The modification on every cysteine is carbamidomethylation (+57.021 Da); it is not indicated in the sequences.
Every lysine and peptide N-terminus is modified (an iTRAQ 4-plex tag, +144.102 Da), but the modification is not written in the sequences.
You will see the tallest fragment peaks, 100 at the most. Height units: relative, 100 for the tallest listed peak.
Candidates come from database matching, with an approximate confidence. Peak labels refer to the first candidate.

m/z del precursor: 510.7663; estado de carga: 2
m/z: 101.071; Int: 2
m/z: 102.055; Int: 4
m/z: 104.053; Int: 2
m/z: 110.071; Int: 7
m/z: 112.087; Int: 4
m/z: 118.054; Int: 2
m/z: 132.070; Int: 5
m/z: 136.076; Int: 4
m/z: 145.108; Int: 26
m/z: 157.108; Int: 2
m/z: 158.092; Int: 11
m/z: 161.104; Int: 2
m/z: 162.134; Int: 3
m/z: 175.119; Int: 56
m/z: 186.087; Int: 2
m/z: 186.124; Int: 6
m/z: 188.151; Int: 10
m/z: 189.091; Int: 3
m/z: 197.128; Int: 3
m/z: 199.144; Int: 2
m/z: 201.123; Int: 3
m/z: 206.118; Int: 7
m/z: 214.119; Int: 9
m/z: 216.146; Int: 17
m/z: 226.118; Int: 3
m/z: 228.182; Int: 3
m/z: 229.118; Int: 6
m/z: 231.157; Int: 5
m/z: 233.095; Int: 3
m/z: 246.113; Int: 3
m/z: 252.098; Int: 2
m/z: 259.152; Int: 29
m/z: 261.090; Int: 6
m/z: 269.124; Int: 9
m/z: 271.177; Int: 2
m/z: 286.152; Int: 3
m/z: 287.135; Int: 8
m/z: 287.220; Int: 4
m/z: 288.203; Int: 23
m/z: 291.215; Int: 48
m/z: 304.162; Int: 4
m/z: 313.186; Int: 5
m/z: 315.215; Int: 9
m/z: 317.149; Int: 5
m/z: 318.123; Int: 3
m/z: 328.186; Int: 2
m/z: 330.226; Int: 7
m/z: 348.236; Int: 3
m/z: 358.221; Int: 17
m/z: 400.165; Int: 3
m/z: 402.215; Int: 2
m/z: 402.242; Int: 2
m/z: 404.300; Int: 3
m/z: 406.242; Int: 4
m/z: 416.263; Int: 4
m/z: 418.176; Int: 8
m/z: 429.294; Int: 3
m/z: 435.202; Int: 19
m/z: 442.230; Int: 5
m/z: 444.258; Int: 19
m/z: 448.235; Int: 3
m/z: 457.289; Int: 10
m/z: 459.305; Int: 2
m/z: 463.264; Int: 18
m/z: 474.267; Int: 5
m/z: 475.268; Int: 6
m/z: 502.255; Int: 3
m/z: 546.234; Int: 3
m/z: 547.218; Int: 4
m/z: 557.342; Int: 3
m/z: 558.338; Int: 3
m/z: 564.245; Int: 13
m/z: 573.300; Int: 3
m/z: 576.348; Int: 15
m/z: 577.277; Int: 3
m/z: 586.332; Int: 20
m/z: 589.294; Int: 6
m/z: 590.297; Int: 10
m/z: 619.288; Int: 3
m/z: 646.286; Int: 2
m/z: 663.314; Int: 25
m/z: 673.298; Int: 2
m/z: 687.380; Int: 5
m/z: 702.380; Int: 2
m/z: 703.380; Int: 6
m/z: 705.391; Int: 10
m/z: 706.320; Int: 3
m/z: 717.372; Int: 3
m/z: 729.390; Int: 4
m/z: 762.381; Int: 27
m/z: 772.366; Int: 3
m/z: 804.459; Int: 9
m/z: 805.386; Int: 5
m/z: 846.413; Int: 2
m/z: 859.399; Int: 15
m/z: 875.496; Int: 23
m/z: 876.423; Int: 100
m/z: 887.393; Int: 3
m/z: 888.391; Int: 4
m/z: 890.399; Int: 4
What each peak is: imm(E) 102.06 | imm(M) 104.05 | imm(R-NH3) 112.09 | cleaved tag 145.11 | y1-H2O 157.11 | y1-NH3 158.09 | y1 175.12 | a1 231.16 | b1 259.15 | y2-H2O 286.15 | y2-NH3 287.14 | y2 304.16 | internal-VVE 328.19 | a2 330.23 | b2 358.22 | y3-NH3 418.18 | a3 429.29 | y3 435.20 | b3 457.29 | prec-NH3++ 502.26 | y4-H2O 546.23 | y4-NH3 547.22 | a4 558.34 | y4 564.25 | b4 586.33 | y5-NH3 646.29 | y5 663.31 | b5 717.37 | y6 762.38 | b6 846.41
ID: NVVEMER (secure)
PTMs: only the fixed ones
Calculated mass: 1019.5192 Da
Precursor error: -1.1 ppm
Share of listed intensity explained: 38%
Backbone bonds with an ion: 6 of 6
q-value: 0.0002
Protein's organism: Mus musculus
Measured neutral mass: 1019.518 Da

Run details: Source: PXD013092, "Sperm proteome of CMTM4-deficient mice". The analysed material came from Mus musculus. Sample details: material: sperm; itraq mix: Cmtm4 knockout and wild type. Protease used: trypsin. Source instrument: Q Exactive.